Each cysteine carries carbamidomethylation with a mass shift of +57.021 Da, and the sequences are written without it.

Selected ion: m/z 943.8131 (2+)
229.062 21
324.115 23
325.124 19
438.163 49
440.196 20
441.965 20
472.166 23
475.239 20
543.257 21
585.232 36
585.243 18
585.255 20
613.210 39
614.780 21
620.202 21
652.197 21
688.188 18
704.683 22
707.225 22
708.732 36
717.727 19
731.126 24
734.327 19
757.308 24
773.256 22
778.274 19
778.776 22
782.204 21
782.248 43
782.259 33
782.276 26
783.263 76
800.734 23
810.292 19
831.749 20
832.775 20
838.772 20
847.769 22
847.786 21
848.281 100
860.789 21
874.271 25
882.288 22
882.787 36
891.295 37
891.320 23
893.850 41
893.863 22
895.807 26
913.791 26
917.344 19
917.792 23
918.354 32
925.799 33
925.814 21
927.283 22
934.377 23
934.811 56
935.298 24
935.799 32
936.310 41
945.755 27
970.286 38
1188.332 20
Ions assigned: y4 at 438.163, y5 at 585.232, b6 at 613.210, b14-H2O^2+ at 773.256, b14^2+ at 782.259, b15-H2O^2+ at 838.772, b15^2+ at 847.769, b16-H2O^2+ at 882.288, b16-NH3^2+ at 882.787, b16^2+ at 891.295, y8 at 917.344, prec-H2O^2+ at 934.811, prec-NH3^2+ at 935.298, prec-NH3^2+ M+1 at 935.799, b9 at 970.286, b11 at 1188.332
Peptide candidates: {"GGHMDDGGY[Phospho]SMNFNMSS": "99%"}
Calculated mass: 1885.6107 Da; Matched intensity: 28%; Cleavages seen: 8 of 16; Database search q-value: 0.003; Peptide ends: one end was not made by the enzyme

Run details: Organism: Homo sapiens. Experimental condition: strain: HEK293T; material: cell lysate; extract: TiO2 phosphopeptide enrichment. The digest was prepared with trypsin.